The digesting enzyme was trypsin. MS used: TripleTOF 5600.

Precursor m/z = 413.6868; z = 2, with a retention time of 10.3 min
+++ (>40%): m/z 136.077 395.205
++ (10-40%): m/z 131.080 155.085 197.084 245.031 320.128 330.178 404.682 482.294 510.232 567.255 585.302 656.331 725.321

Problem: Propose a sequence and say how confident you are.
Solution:
  TGTGDYGR [very high, 99%]

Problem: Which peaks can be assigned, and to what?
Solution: 395.205 is y3 | 136.077 is imm(Y) | 404.682 is parent-H2O++ | 567.255 is y5 | 725.321 is y7 | 131.080 is a2 | 510.232 is y4

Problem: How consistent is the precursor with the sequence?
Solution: Calc. m/z 413.6881, error -3.2 ppm.

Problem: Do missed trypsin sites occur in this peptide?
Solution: The peptide contains none.

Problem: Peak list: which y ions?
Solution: y3, y4, y5 and y7.

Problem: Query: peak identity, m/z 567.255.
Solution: What appears at m/z 567.255 is y5, namely the last 5 residues (GDYGR), charge 1+.